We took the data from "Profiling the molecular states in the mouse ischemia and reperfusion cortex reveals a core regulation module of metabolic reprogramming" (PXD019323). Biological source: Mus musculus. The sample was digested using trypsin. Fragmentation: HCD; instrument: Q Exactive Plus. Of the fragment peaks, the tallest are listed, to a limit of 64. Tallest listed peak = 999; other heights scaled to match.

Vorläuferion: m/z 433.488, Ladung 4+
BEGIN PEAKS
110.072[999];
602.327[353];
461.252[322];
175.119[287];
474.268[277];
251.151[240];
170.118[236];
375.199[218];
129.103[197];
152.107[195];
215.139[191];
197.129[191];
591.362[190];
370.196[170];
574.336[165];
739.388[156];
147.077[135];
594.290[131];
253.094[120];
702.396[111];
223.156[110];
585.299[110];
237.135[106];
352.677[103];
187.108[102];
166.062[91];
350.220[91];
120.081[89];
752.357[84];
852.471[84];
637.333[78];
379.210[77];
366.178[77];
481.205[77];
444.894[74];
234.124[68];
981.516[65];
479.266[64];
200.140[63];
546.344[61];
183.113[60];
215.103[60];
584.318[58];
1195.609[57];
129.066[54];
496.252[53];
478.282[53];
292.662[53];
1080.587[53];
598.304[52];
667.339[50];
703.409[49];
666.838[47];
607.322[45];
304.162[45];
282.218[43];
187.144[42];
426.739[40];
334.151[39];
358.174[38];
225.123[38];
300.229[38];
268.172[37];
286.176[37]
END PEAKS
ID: AK[+86.0368]LHDVELHQVAER
Reliability: highly likely, 85%
Alternatives: none
Modifications: hydroxyisobutyrylation on K2 | Molecular formula: C75H123N23O24 | Theoretical neutral mass: 1729.9111 Da | Bond coverage: 12 of 13 | From protein: Guanine nucleotide-binding protein subunit beta-5 (Gnb5, P62881) | Position in protein: 73-86 | Residues the ladder does not order: A1-K2
Assigned peaks: y1 at 175.119, y2 at 304.162, y3 at 375.199, y4 at 474.268, y5 at 602.327, y6 at 739.388, y6^2 at 370.196, y7 at 852.471, y7^2 at 426.739, y8 at 981.516, y9 at 1080.587, y10 at 1195.609, y10^2 at 598.304, y11^2 at 666.838, y11^3 at 444.894, b2 at 286.176, y3-NH3 at 358.174, y5-H2O at 584.318, y5-NH3 at 585.299, y5-H2O^2 at 292.662, int(DV-CO) at 187.108, int(DV) at 215.103, int(LH-CO) at 223.156, int(LH) at 251.151, int(HD) at 253.094, int(LHD) at 366.178, int(LHQ) at 379.210, int(VELH) at 479.266, int(HDVE) at 481.205, Imm-H at 110.072, y11^2 isotope at 667.339